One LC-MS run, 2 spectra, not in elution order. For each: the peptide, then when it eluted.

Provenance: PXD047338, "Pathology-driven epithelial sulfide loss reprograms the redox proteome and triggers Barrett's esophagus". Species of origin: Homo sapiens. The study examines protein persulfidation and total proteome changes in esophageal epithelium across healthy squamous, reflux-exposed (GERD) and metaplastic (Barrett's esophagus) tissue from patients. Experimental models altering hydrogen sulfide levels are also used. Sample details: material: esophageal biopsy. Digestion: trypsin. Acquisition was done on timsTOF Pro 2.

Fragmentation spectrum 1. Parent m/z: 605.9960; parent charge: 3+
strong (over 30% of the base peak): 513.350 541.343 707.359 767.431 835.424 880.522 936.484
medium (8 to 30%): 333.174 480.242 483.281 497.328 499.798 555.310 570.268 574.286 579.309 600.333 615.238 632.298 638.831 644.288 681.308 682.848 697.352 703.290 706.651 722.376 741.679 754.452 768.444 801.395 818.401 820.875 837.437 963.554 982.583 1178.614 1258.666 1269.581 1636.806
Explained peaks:
y3 333.17
y4 480.24
a5 513.35
b5 541.34
b10^2 555.31
y5 579.31
p-17^3 600.33
y6 707.36
b7 767.43
y7-17 818.40
y7 835.42
b8 880.52
y8 936.48
b9-18 963.55
y10 1178.61
Call: RALTVPELTQQVFDAK (99%)
tR = 90.6 min

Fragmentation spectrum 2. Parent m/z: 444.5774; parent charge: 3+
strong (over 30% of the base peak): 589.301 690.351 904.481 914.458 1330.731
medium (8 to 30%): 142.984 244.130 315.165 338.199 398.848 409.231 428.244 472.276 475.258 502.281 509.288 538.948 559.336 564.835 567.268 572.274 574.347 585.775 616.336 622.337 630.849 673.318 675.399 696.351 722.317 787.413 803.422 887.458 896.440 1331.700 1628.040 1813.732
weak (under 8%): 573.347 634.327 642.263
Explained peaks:
internal N(+0.98)K 244.13
b3 315.17
b4 428.24
y4 475.26
y9^2 509.29
y5-17 572.27
y5 589.30
y11-17^2 622.34
y11^2 630.85
y6-17 673.32
y6 690.35
y7 803.42
y8-17 887.46
y8 904.48
Call: AN(+0.98)KITITNDKGR (95%)
tR = 14.3 min